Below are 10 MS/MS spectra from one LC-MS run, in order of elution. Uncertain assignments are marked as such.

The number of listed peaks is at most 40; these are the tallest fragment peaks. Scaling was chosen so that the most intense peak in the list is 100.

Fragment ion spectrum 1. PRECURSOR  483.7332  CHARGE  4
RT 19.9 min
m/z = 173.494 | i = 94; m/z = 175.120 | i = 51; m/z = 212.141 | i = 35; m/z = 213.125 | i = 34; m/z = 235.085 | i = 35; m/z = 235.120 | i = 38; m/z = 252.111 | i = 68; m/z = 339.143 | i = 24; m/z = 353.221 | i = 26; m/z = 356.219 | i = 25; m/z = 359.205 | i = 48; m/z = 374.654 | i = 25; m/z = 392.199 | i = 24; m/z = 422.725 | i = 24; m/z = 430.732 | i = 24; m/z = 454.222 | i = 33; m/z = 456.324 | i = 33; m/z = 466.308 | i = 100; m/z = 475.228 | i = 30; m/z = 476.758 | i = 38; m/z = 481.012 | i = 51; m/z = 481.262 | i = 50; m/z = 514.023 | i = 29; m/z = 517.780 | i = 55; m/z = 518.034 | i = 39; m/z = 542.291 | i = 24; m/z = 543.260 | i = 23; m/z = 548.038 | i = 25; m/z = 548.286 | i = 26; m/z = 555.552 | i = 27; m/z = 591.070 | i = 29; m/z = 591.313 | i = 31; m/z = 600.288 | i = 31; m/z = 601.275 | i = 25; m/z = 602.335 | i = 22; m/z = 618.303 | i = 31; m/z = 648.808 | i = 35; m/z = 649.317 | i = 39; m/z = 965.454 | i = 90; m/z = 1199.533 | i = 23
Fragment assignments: y1 = 175.120, b2-NH3 = 235.085, b2 = 252.111, b3 = 339.143, y3 = 359.205, b9-H2O^2+ = 475.228, y10^2+ = 600.288, b6-H2O = 618.303, y11^2+ = 648.808, b12-H2O^2+ = 649.317, y8 = 965.454
Plausible peptides:
1. NHSPLSPPHPNHEEPSR: good

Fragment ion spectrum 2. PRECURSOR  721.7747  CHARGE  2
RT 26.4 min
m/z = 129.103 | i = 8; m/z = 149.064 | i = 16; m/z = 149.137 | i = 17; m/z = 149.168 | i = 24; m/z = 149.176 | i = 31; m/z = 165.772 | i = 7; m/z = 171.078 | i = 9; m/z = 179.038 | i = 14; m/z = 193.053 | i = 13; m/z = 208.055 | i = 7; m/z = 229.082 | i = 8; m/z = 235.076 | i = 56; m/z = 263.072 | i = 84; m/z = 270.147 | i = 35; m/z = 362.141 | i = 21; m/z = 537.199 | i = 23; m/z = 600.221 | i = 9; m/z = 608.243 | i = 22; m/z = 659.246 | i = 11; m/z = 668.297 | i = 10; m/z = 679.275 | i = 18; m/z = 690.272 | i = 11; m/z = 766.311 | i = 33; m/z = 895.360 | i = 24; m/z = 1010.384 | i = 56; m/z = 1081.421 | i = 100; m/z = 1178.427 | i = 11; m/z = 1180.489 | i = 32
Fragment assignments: y1-H2O = 129.103, a2 = 235.076, b2 = 263.072, b3 = 362.141, y4 = 537.199, y5 = 608.243, b6-H2O = 659.246, y6 = 679.275, y7 = 766.311, y8 = 895.360, y9 = 1010.384, y10 = 1081.421, y11 = 1180.489
Plausible peptides:
1. TC[+58.0055]VADESAANC[+58.0055]DK: firm

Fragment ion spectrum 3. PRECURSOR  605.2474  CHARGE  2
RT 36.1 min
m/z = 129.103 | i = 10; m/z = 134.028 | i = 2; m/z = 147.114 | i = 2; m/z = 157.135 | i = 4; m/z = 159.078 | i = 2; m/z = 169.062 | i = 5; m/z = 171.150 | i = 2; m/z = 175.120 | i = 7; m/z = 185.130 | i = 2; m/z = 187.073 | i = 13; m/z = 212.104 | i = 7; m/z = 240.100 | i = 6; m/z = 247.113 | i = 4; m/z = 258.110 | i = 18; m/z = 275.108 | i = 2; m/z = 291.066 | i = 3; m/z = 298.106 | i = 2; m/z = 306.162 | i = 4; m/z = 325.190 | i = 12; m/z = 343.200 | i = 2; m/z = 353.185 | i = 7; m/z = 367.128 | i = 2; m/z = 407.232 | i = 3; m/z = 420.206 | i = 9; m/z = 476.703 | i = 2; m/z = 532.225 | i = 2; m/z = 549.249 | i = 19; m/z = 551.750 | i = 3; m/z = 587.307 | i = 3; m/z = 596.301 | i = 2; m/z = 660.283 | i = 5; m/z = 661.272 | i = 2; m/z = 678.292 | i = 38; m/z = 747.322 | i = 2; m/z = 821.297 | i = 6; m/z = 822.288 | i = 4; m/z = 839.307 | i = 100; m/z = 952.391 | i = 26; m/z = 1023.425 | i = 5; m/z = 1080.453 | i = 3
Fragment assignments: internal-AL-CO = 157.135, a2 = 159.078, b2-H2O = 169.062, y1 = 175.120, internal-AL = 185.130, b2 = 187.073, b3-H2O = 240.100, internal-LC[+58.0055]-CO = 247.113, b3 = 258.110, internal-LC[+58.0055] = 275.108, internal-C[+58.0055]E = 291.066, y2 = 306.162, b4-H2O = 353.185, y3 = 420.206, y7^2+ = 476.703, y4-NH3 = 532.225, y4 = 549.249, y5-H2O = 660.283, y5-NH3 = 661.272, y5 = 678.292, y6-H2O = 821.297, y6-NH3 = 822.288, y6 = 839.307, y7 = 952.391, y8 = 1023.425, y9 = 1080.453
Plausible peptides:
1. EGALC[+58.0055]EENMR: firm

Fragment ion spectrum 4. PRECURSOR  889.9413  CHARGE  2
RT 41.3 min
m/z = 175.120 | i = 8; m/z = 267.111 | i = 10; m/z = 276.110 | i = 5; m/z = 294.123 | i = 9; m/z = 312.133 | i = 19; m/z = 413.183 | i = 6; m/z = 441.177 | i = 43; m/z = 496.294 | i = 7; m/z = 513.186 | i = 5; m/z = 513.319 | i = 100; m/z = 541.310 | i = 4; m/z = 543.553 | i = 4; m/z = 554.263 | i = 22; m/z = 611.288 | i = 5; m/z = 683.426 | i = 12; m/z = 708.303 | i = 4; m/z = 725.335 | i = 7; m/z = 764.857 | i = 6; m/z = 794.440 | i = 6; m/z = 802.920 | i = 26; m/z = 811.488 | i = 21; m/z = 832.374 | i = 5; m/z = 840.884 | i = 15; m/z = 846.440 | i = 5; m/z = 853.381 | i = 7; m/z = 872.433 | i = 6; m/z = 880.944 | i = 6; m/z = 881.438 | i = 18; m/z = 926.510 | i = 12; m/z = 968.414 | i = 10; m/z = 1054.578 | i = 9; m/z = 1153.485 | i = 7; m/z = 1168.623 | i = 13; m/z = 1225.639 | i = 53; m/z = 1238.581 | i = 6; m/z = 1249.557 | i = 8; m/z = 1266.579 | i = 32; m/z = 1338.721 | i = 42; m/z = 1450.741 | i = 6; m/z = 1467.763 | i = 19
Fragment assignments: y1 = 175.120, internal-HE = 267.111, b3-H2O = 294.123, b3 = 312.133, a4 = 413.183, b4 = 441.177, y4-NH3 = 496.294, y4 = 513.319, b5 = 554.263, b6 = 611.288, y6 = 683.426, b7-NH3 = 708.303, b7 = 725.335, y14^2+ = 802.920, y7 = 811.488, y15^2+ = 846.440, b8 = 853.381, parent-H2O^2+ = 880.944, parent-NH3^2+ = 881.438, y8 = 926.510, b9 = 968.414, y9 = 1054.578, b11 = 1153.485, y10 = 1168.623, y11 = 1225.639, a12 = 1238.581, b12-NH3 = 1249.557, b12 = 1266.579, y12 = 1338.721, y13-NH3 = 1450.741, y13 = 1467.763
Plausible peptides:
1. SSHELGNQDQGIPQLR: firm

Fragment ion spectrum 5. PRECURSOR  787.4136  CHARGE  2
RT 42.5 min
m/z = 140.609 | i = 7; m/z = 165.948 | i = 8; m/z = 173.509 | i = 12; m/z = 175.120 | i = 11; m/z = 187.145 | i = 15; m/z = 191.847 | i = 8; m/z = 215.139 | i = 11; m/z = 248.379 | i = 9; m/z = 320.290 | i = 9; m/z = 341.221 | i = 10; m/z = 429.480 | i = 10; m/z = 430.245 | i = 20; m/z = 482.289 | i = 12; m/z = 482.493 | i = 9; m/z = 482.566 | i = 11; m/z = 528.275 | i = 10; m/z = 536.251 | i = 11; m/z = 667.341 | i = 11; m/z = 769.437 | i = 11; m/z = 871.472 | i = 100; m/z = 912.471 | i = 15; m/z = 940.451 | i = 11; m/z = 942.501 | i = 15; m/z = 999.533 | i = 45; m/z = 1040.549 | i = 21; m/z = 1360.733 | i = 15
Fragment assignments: y1 = 175.120, y4 = 430.245, y9 = 871.472, y10 = 942.501, y11 = 999.533
Plausible peptides:
1. LSSSSLGAPSASVPASR: good

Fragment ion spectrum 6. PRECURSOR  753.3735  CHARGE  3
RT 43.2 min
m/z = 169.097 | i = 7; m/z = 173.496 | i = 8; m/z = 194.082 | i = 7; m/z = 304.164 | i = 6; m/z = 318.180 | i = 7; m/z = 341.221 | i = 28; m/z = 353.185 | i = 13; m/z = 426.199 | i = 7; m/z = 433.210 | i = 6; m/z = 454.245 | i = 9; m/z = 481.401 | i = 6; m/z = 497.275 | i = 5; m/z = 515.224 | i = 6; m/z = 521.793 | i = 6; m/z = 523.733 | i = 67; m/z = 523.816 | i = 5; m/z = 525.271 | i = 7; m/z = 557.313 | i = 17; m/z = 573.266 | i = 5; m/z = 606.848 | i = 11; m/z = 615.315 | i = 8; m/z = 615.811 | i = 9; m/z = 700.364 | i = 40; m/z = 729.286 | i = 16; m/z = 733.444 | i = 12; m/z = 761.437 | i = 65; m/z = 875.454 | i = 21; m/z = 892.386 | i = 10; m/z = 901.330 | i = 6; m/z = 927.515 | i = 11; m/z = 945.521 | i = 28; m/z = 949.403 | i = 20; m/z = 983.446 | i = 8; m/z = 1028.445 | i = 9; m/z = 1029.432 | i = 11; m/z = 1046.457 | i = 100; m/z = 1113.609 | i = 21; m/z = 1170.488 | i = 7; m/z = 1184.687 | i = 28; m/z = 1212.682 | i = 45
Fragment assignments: b10-NH3^2+ = 515.224, b10^2+ = 523.733, b10-H2O = 1028.445, b10-NH3 = 1029.432, b10 = 1046.457, y12 = 1212.682
Plausible peptides:
1. [+42.0106]-M[+15.9949]RSEEGAGGLGAALAARGPSWR: tentative

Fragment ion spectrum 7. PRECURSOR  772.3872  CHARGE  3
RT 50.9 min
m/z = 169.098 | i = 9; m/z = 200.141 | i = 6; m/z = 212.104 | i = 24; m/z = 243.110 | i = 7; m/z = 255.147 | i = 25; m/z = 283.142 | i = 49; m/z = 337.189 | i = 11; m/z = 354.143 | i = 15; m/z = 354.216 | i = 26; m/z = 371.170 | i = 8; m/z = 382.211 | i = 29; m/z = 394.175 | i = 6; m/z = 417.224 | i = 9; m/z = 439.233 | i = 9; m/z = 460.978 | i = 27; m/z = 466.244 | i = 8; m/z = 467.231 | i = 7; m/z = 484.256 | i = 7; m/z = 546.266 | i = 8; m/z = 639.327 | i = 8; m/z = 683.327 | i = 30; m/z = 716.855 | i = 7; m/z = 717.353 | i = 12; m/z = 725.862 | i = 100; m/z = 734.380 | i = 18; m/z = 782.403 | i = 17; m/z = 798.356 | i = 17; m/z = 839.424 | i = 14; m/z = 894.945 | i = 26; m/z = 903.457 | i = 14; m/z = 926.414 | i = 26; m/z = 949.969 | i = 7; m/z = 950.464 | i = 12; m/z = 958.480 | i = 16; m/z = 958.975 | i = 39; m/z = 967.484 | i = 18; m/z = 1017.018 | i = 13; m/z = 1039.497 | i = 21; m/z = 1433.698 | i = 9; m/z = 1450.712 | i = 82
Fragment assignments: internal-PA = 169.098, b3 = 212.104, internal-QN = 243.110, a4 = 255.147, b4 = 283.142, a5 = 354.216, internal-QQN = 371.170, b5 = 382.211, y3 = 417.224, internal-QQNI = 484.256, y4 = 546.266, y5 = 683.327, y12-H2O^2+ = 716.855, y12-NH3^2+ = 717.353, y12^2+ = 725.862, y19^3+ = 734.380, y13^2+ = 782.403, y6 = 798.356, y14^2+ = 839.424, y15-NH3^2+ = 894.945, y15^2+ = 903.457, y7 = 926.414, b18^2+ = 949.969, b18^2+ M+1 = 950.464, y16-H2O^2+ = 958.480, y16-NH3^2+ = 958.975, y16^2+ = 967.484, y17^2+ = 1017.018, y8 = 1039.497, y12-NH3 = 1433.698, y12 = 1450.712
Plausible peptides:
1. GGPAVQQNIPSNLLQDHENQR: firm

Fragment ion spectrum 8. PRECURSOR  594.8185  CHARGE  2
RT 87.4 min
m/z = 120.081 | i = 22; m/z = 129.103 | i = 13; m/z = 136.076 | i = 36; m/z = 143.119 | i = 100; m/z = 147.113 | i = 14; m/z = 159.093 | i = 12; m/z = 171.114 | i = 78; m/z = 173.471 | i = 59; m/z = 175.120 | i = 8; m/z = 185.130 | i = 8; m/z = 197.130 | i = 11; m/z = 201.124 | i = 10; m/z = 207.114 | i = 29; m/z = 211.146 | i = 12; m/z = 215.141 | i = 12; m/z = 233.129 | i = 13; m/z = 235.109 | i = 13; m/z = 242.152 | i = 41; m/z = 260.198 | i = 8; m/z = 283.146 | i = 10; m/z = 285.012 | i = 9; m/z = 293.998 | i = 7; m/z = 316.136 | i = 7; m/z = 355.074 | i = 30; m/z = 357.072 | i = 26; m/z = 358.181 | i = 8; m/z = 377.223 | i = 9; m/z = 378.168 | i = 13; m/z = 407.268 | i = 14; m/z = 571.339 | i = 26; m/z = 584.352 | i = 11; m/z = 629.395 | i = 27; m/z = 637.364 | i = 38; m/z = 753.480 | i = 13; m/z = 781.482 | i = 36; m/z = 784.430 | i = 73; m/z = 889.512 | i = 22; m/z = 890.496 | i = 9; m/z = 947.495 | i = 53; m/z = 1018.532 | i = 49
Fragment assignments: imm(F) = 120.081, y1-H2O = 129.103, imm(Y) = 136.076, a2 = 143.119, y1 = 147.113, b2 = 171.114, internal-LA = 185.130, internal-AY-CO = 207.114, internal-AY = 235.109, b3 = 242.152, y2 = 260.198, internal-FTE = 378.168, y3 = 407.268, y5 = 637.364, y6 = 784.430, y7 = 947.495, y8 = 1018.532
Plausible peptides:
1. GLAYFTEFLK: firm

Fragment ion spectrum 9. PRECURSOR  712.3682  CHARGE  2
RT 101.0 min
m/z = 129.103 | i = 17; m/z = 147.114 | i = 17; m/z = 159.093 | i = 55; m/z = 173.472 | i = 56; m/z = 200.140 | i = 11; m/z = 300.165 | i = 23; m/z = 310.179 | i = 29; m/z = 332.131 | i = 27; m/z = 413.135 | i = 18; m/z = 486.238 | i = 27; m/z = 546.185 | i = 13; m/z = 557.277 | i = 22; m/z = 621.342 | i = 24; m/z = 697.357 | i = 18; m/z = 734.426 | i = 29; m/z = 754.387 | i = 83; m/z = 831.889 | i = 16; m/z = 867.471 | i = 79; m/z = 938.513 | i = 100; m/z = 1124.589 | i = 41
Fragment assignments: y1-H2O = 129.103, y1 = 147.114, imm(W) = 159.093, y2 = 310.179, internal-LGC[+58.0055] = 332.131, b4 = 486.238, b5 = 557.277, y5 = 697.357, y6 = 754.387, y7 = 867.471, y8 = 938.513, y9 = 1124.589
Plausible peptides:
1. ADIWALGC[+58.0055]LLYK: firm

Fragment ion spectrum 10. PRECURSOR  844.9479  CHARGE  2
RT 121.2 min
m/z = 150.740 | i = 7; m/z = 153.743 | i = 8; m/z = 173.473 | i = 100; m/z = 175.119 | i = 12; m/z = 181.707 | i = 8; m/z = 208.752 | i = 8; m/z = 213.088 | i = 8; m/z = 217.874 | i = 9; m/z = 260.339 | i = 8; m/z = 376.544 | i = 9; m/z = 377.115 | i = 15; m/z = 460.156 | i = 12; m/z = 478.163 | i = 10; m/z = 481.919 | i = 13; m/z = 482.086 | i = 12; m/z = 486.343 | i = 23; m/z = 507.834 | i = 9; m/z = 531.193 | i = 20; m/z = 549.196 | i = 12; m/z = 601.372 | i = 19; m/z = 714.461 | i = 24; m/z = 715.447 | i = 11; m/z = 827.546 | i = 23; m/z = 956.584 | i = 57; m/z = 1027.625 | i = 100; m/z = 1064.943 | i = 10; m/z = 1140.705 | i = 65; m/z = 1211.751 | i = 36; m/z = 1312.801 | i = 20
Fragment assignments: y1 = 175.119, b3 = 377.115, b4-H2O = 460.156, b4 = 478.163, y4 = 486.343, b5-H2O = 531.193, b5 = 549.196, y5 = 601.372, y6 = 714.461, y7 = 827.546, y8 = 956.584, y9 = 1027.625, y10 = 1140.705, y11 = 1211.751, y12 = 1312.801
Plausible peptides:
1. SC[+58.0055]QTALAEILDVLVR: firm

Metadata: Sample source (organism): Mus musculus. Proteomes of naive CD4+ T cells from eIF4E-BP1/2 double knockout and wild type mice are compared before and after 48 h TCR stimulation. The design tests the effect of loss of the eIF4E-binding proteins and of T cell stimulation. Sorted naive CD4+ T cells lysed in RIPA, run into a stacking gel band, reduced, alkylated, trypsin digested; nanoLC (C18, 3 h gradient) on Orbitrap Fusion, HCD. Conditions of this sample: material: CD4+ T cells. Digestion was done with trypsin. Which instrument? Orbitrap Fusion.